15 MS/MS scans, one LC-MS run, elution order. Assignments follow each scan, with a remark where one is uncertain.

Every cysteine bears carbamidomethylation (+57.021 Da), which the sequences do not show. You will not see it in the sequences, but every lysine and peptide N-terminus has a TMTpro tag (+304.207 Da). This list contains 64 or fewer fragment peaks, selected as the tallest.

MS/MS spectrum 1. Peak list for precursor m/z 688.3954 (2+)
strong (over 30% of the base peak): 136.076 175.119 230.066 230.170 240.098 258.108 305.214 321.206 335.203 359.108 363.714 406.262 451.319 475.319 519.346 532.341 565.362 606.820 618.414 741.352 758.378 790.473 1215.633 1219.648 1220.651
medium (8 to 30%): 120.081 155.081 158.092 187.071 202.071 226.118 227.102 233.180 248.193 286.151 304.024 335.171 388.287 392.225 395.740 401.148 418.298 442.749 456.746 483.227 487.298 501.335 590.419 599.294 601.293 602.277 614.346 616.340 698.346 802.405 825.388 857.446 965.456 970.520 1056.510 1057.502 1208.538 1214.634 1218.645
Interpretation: TLVPGPTGSSR
Match confidence: moderate
Matched peaks:
158.092 → y1-NH3
175.119 → y1
305.214 → tag ion
406.262 → b1
501.335 → b2-H2O
519.346 → b2
590.419 → a3
618.414 → b3
741.352 → y8-NH3
758.378 → y8
857.446 → y9

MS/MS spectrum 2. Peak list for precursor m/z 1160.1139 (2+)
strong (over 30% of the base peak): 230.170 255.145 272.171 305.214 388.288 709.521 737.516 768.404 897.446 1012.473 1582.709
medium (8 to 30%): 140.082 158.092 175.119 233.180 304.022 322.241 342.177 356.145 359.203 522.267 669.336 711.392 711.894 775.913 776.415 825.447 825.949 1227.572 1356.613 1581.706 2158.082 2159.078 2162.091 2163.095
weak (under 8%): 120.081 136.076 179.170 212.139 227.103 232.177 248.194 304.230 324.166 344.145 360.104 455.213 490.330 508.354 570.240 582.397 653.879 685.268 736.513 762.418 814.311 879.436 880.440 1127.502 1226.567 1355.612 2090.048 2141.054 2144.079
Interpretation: KPEEVDDEVFYSPR as its M+1 isotope
Match confidence: very high
Matched peaks:
120.081 → immonium F
136.076 → immonium Y
158.092 → y1-NH3
175.119 → y1
227.103 → PE internal
255.145 → y2-NH3
272.171 → y2
305.214 → tag ion
342.177 → y3-NH3
344.145 → EVD internal
356.145 → PEE internal
359.203 → y3
360.104 → DDE internal
455.213 → PEEV internal
522.267 → y4
570.240 → PEEVD internal
669.336 → y5
685.268 → PEEVDD internal
709.521 → a1
711.392 → b7²⁺
711.894 → b7²⁺ iso1
737.516 → b1
768.404 → y6
775.913 → b8²⁺
776.415 → b8²⁺ iso1
825.447 → b9²⁺
825.949 → b9²⁺ iso1
879.436 → y7-H2O
880.440 → y7-H2O iso1
897.446 → y7
1012.473 → y8
1127.502 → y9
1226.567 → y10
1227.572 → y10 iso1
1355.612 → y11
1356.613 → y11 iso1
1581.706 → y13
1582.709 → y13 iso1

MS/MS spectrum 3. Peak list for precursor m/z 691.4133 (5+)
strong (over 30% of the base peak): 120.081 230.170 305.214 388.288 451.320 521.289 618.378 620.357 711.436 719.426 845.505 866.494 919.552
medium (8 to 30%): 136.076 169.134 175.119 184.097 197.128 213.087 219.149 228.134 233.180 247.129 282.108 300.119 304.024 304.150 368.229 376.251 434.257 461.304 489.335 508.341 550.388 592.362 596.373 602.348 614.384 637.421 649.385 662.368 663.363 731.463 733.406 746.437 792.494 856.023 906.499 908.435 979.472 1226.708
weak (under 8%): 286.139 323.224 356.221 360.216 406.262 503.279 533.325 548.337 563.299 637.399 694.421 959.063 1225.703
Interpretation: ESVVFVQTDKPVYKPGQSVK as its M+1 isotope
Match confidence: very high
Matched peaks:
120.081 → immonium F
136.076 → immonium Y
169.134 → PV-CO internal
197.128 → PV internal
228.134 → VQ internal
305.214 → tag ion
406.262 → a1
434.257 → b1
451.320 → y1
503.279 → b2-H2O
521.289 → b2
548.337 → DK internal
550.388 → y2
592.362 → a3
596.373 → YK internal
602.348 → b3-H2O
620.357 → b3
637.421 → y3
649.385 → TDK internal
719.426 → b4
746.437 → TDKP internal
792.494 → KPVY internal
856.023 → y10²⁺
866.494 → b5
919.552 → y6

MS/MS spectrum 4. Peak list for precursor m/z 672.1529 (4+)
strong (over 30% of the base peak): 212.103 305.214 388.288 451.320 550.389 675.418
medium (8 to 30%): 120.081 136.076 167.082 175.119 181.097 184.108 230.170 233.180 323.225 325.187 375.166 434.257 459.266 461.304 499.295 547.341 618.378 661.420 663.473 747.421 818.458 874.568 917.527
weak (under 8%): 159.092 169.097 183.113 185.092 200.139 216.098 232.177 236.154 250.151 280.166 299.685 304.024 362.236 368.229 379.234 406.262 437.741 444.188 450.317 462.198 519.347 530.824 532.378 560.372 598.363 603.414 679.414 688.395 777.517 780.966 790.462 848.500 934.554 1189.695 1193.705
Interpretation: ELAEAVKPNYSPNIVK as its M+1 isotope
Match confidence: very high
Matched peaks:
136.076 → immonium Y
167.082 → SP-H2O internal
184.108 → PN-CO internal
185.092 → SP internal
212.103 → PN internal
305.214 → tag ion
325.187 → PNI internal
375.166 → PNY internal
406.262 → a1
434.257 → b1
451.320 → y1
462.198 → PNYS internal
519.347 → a2
532.378 → y2-H2O
547.341 → b2
550.389 → y2
603.414 → AVK internal
618.378 → b3
663.473 → y3
675.418 → b7²⁺
747.421 → b4
777.517 → y4
780.966 → b9²⁺
790.462 → a5
818.458 → b5
874.568 → y5
917.527 → b6

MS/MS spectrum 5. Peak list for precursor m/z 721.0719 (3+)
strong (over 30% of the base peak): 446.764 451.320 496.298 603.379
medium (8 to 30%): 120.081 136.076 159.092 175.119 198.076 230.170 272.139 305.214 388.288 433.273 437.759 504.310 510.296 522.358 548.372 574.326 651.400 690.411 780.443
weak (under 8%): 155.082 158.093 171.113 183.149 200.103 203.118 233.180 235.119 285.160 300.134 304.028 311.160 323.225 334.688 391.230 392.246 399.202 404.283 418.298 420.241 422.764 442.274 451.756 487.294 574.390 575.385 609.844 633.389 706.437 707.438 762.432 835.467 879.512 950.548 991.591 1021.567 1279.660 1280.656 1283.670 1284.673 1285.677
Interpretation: QAVSM(+15.99)FVQAVEEAK
Match confidence: high
Matched peaks:
120.081 → immonium F
305.214 → tag ion
433.273 → b1
451.320 → y1
504.310 → b2
522.358 → y2
575.385 → a3
603.379 → b3
633.389 → y3-H2O
651.400 → y3
690.411 → b4
762.432 → y4-H2O
780.443 → y4
879.512 → y5
950.548 → y6

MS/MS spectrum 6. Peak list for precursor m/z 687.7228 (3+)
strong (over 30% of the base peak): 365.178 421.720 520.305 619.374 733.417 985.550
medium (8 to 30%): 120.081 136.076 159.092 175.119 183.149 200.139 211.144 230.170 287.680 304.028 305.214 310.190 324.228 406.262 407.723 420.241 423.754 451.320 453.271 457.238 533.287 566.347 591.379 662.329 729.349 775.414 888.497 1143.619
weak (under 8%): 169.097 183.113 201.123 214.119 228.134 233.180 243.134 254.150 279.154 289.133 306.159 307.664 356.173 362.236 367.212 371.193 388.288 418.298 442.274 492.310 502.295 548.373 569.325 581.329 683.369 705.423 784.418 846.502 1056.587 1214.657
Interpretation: TNVNLASAPLLEQVMR as its M+1 isotope
Match confidence: very high
Matched peaks:
169.097 → AP internal
175.119 → y1
183.149 → PL-CO internal
200.139 → NL-CO internal
211.144 → PL internal
214.119 → NV internal
228.134 → NL internal
243.134 → LE internal
289.133 → y2-NH3
305.214 → tag ion
306.159 → y2
324.228 → PLL internal
371.193 → LEQ internal
406.262 → b1
453.271 → PLLE internal
492.310 → a2
502.295 → b2-H2O
520.305 → b2
533.287 → y4
581.329 → PLLEQ internal
591.379 → a3
619.374 → b3
662.329 → y5
705.423 → a4
733.417 → b4
775.414 → y6
846.502 → b5
888.497 → y7
985.550 → y8
1056.587 → y9
1143.619 → y10
1214.657 → y11

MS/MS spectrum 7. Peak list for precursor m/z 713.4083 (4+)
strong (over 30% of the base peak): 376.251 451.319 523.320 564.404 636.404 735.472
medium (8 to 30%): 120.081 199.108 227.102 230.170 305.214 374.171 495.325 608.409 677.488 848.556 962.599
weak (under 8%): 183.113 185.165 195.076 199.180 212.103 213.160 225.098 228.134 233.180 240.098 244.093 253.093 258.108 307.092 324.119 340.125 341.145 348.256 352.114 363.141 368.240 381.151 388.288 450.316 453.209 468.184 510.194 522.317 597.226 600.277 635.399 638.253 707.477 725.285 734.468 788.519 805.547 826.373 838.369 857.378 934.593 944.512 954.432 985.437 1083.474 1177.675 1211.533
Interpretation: AFIVLNPEFLSHDQEQLIK as its M+1 isotope
Match confidence: very high
Matched peaks:
120.081 → immonium F
185.165 → IV-CO internal
199.108 → PE-CO internal
212.103 → NP internal
213.160 → IV internal
225.098 → SH internal
227.102 → PE internal
228.134 → LN internal
240.098 → QE-H2O internal
244.093 → DQ internal
253.093 → HD internal
258.108 → QE internal
305.214 → tag ion
340.125 → SHD internal
341.145 → NPE internal
348.256 → a1
374.171 → PEF internal
376.251 → b1
381.151 → HDQ internal
451.319 → y1
453.209 → LSHD internal
468.184 → SHDQ internal
495.325 → a2
510.194 → HDQE internal
523.320 → b2
564.404 → y2
608.409 → a3
636.404 → b3
677.488 → y3
707.477 → a4
735.472 → b4
788.519 → y4-NH3
805.547 → y4
848.556 → b5
934.593 → y5
944.512 → y13²⁺
962.599 → b6
1177.675 → y7

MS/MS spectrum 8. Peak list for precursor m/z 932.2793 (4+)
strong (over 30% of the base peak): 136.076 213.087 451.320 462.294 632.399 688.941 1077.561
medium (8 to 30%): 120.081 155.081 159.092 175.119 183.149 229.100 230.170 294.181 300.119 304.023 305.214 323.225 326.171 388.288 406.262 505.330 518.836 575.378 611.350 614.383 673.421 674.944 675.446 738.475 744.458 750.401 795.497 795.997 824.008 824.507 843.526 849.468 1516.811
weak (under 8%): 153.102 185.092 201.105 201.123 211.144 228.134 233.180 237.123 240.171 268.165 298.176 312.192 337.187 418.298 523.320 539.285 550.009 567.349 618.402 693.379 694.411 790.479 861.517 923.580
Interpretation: KADIINIVNGPITYSPDILPMVGPHQGVR as its M+3 isotope
Match confidence: moderate
Other possibilities: KADIINIVN(+0.98)GPITYSPDILPMVGPHQGVR as its M+2 isotope [very low]
The extra dalton could be deamidation or an isotope peak.
Matched peaks, taking the likeliest candidate:
136.076 → immonium Y
155.081 → GP internal
175.119 → y1
183.149 → PI-CO internal
185.092 → SP internal
201.105 → PM-CO internal
211.144 → PI internal
213.087 → PD internal
228.134 → IN internal
229.100 → PM internal
268.165 → GPI internal
294.181 → PIT-H2O internal
300.119 → SPD internal
305.214 → tag ion
312.192 → PIT internal
326.171 → PDI internal
462.294 → b3²⁺
518.836 → b4²⁺
539.285 → y10²⁺
575.378 → b5²⁺
632.399 → b6²⁺
688.941 → b7²⁺
693.379 → y6
738.475 → b8²⁺
750.401 → y7
795.497 → b9²⁺
795.997 → b9²⁺ iso1
824.008 → b10²⁺
824.507 → b10²⁺ iso1
849.468 → y8
923.580 → b3
1077.561 → y10

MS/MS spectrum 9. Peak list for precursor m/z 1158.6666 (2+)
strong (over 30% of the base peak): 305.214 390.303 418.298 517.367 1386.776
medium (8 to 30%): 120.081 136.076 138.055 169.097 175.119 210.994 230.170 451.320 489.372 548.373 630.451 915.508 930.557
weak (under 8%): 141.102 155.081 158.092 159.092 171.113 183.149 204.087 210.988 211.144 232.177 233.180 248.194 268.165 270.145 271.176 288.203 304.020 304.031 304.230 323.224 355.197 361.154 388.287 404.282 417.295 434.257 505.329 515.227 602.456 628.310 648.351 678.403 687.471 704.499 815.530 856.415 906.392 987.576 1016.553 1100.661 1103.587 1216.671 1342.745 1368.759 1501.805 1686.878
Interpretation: LVIGQN(+0.98)GILSTPAVSCIIR
Match confidence: very high
Matched peaks:
141.102 → PA-CO internal
158.092 → y1-NH3
169.097 → PA internal
171.113 → IG internal
175.119 → y1
268.165 → PAV internal
270.145 → TPA internal
271.176 → y2-NH3
288.203 → y2
305.214 → tag ion
355.197 → PAVS internal
361.154 → SCI internal
390.303 → a1
418.298 → b1
489.372 → a2
515.227 → PAVSC internal
517.367 → b2
602.456 → a3
628.310 → PAVSCI internal
630.451 → b3
648.351 → y5
687.471 → b4
815.530 → b5
915.508 → y8
930.557 → b6
987.576 → b7
1016.553 → y9
1100.661 → b8
1103.587 → y10
1216.671 → y11
1368.759 → y13-H2O
1386.776 → y13
1501.805 → y14
1686.878 → y16

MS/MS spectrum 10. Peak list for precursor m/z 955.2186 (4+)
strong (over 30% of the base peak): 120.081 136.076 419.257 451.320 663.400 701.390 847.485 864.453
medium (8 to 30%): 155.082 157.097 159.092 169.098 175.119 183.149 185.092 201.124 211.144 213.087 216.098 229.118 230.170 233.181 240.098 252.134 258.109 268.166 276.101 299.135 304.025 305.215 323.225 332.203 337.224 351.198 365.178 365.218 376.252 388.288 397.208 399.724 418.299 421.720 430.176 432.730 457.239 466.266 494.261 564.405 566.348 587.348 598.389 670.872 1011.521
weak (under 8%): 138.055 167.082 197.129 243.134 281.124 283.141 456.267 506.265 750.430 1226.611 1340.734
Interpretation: NPANYFAEVEQMAFDPSNM(+15.99)PPGIEPSPDK as its M+1 isotope
Match confidence: low
Other possibilities: NPANYFAEVEQM(+15.99)AFDPSNMPPGIEPSPDK as its M+1 isotope [very low]
The peaks do not settle the modification site.
Matched peaks, taking the likeliest candidate:
120.081 → immonium F
136.076 → immonium Y
155.082 → PG internal
157.097 → PS-CO internal
167.082 → PS-H2O internal
169.098 → PA internal
185.092 → PS internal
201.124 → EV-CO internal
213.087 → DP internal
229.118 → EV internal
240.098 → EQ-H2O internal
243.134 → IE internal
252.134 → PPG internal
258.109 → EQ internal
268.166 → PGI internal
281.124 → PSN-H2O internal
283.141 → PAN internal
299.135 → PSN internal
305.215 → tag ion
332.203 → y3²⁺
365.218 → PPGI internal
397.208 → PGIE internal
419.257 → b1
451.320 → y1
494.261 → PPGIE internal
566.348 → y2
587.348 → b3
663.400 → y3
670.872 → y10²⁺
701.390 → b4
750.430 → y4
847.485 → y5
864.453 → b5
1011.521 → b6
1340.734 → y10

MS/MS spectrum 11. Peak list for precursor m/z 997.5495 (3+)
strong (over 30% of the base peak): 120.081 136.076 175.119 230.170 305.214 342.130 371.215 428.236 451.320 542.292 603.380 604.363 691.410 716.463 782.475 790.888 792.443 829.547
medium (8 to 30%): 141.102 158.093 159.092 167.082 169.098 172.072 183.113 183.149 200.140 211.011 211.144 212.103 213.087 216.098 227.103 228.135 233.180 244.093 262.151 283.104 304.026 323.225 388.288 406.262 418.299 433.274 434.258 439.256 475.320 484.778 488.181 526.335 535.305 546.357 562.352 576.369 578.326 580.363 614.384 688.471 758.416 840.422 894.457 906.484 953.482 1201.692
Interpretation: QLGIIPLLDPEDVFTENPDEK
Match confidence: high
Matched peaks:
120.081 → immonium F
305.214 → tag ion
342.130 → DPE internal
433.274 → b1
439.256 → PLLD internal
451.320 → y1
546.357 → b2
562.352 → y2-H2O
580.363 → y2
603.380 → b3
688.471 → a4
716.463 → b4
792.443 → y4
829.547 → b5
906.484 → y5

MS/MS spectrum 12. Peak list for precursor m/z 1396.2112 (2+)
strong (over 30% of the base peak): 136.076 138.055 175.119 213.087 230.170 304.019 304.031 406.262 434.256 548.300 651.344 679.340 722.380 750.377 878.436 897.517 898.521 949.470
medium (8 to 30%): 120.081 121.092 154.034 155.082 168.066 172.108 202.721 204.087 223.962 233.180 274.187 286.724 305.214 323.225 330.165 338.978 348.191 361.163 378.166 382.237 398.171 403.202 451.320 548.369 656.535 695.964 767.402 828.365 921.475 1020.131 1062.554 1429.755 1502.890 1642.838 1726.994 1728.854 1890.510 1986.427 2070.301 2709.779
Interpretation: ENMAQALSPDMLATDLAYYLVR as its M+2 isotope
Match confidence: high
Matched peaks:
136.076 → immonium Y
175.119 → y1
213.087 → PD internal
274.187 → y2
305.214 → tag ion
330.165 → TDL internal
348.191 → LAY internal
398.171 → AYY internal
406.262 → a1
434.256 → b1
548.300 → b2
651.344 → a3
679.340 → b3
722.380 → a4
750.377 → b4
767.402 → y6-NH3
878.436 → b5
897.517 → y7
898.521 → y7 iso1
921.475 → a6
949.470 → b6
1062.554 → b7

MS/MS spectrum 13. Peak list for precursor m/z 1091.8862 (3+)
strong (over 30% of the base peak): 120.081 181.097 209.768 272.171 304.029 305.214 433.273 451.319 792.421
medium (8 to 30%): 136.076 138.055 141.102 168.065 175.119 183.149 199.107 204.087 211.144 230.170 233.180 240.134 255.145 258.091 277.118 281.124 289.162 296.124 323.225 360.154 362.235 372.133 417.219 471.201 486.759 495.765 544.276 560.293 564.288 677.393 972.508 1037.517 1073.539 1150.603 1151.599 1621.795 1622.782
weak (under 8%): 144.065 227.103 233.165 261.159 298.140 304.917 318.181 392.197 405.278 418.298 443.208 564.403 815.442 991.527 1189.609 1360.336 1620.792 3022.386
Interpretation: GAPFDPTFILGCAPCNVICSIIFQNR as its M+2 isotope
Match confidence: high
Matched peaks:
120.081 → immonium F
175.119 → y1
289.162 → y2
305.214 → tag ion
360.154 → PFD internal
362.235 → b1
372.133 → PCN internal
405.278 → a2
417.219 → y3
433.273 → b2
471.201 → PCNV internal
564.288 → y4
677.393 → b4
792.421 → b5
972.508 → b7-H2O
1037.517 → y8
1150.603 → y9
1151.599 → y9 iso1
1620.792 → y13
1621.795 → y13 iso1

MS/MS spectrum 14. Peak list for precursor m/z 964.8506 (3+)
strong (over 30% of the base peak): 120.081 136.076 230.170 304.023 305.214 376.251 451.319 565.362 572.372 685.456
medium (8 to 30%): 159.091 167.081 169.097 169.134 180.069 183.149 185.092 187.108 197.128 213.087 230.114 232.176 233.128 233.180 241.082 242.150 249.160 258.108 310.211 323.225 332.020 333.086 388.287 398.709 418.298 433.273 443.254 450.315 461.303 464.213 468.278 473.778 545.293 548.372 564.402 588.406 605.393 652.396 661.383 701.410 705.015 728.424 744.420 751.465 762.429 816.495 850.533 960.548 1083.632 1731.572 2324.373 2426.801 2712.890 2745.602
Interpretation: APVIMGSTEDVQEFLEIYNK as its M+1 isotope
Match confidence: very high
Matched peaks:
120.081 → immonium F
136.076 → immonium Y
305.214 → tag ion
310.211 → PVI internal
376.251 → b1
451.319 → y1
565.362 → y2
572.372 → b3
685.456 → b4
728.424 → y3
816.495 → b5
960.548 → b7
1083.632 → y6

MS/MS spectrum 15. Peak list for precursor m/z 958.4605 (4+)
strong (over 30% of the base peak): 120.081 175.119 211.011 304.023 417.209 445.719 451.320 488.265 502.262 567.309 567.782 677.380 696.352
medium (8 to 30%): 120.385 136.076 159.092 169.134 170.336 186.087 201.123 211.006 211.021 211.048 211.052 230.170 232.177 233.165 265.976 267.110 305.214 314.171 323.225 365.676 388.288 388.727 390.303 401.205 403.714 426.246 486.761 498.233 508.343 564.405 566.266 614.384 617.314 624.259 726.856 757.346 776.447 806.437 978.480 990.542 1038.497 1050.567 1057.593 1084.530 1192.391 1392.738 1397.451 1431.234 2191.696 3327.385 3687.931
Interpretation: FDEHGIMVLGCGPYHIGSSVEFDWCAVSSIR as its M+1 isotope
Match confidence: high
Matched peaks:
120.081 → immonium F
136.076 → immonium Y
159.092 → immonium W
175.119 → y1
305.214 → tag ion
417.209 → b4²⁺
445.719 → b5²⁺
502.262 → b6²⁺
567.309 → b2
567.782 → b7²⁺
617.314 → b8²⁺
696.352 → b3
978.480 → y8

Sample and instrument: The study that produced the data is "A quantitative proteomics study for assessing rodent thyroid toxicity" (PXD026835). The sample under study is from Rattus norvegicus. Male Wistar rats were fed the direct thyroid toxicant propylthiouracil or the indirect toxicant phenytoin at two doses for 2 or 4 weeks, or 4 weeks plus 2 weeks recovery, with vehicle-diet controls, to study thyroid toxicity by multi-omics. Liver and thyroid proteomes were measured in TMTpro 16-plex mixes, each combining treatment groups, controls and a pooled reference. The runs here are the two fractions of one liver TMT mix. Sample details: strain: Wistar (RjHan:WI), male; material: liver; fraction: 2. Proteins were proteolysed with trypsin. Which instrument and fragmentation? Q Exactive HF and HCD.